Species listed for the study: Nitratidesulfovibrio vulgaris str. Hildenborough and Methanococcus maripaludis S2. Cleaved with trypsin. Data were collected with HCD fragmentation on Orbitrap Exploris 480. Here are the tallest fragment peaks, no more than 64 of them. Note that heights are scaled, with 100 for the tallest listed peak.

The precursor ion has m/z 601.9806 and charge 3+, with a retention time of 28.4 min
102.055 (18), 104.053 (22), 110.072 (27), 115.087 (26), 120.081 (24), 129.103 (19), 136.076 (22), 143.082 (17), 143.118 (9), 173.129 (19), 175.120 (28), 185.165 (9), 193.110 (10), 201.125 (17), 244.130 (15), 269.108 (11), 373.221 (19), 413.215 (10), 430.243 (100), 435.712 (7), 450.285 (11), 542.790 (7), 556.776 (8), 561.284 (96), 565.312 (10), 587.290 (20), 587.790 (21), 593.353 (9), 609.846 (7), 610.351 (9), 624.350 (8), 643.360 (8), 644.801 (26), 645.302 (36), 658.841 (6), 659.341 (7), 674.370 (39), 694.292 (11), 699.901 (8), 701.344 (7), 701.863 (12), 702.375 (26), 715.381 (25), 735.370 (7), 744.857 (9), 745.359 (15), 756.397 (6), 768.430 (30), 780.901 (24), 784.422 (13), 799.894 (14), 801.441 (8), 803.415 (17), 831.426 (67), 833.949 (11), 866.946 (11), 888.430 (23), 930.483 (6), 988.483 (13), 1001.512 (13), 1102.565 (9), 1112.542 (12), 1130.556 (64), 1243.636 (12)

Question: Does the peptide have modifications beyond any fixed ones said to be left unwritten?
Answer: No.

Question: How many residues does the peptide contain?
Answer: It contains 16 residues.

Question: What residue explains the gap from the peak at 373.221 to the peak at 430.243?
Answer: Observed 57.022, residue mass 57.021, matched to glycine (G).

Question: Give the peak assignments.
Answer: 175.120 (y(1)) | 373.221 (y(3)) | 430.243 (y(4)) | 561.284 (y(5)) | 674.370 (y(6)) | 803.415 (y(7)) | 658.841 (y(11)++) | 715.381 (y(12)++) | 780.901 (y(13)++) | 831.426 (y(14)++) | 866.946 (y(15)++) | 143.082 (b(2)) | 244.130 (b(3)) | 888.430 (b(8)) | 1001.512 (b(9)) | 1130.556 (b(10)) | 1243.636 (b(11)) | 413.215 (y(4)-NH3) | 435.712 (b(8)-H2O++) | 1112.542 (b(10)-H2O) | 556.776 (b(10)-H2O++) | 115.087 (a(2)) | 1102.565 (a(10)) | 102.055 (E immonium) | 104.053 (M immonium) | 659.341 (y(11)++ isotope)

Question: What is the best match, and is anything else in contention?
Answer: AATMIREDLEIMGPTR
Confidence in the match: 99%

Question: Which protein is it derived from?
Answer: Flagellar motor switch protein FliG (fliG, Q72FA2, Nitratidesulfovibrio vulgaris), residues 288 to 303.

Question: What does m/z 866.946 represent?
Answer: m/z 866.946 is identified as y(15)++, representing the last 15 residues (ATMIREDLEIMGPTR), charge 2+.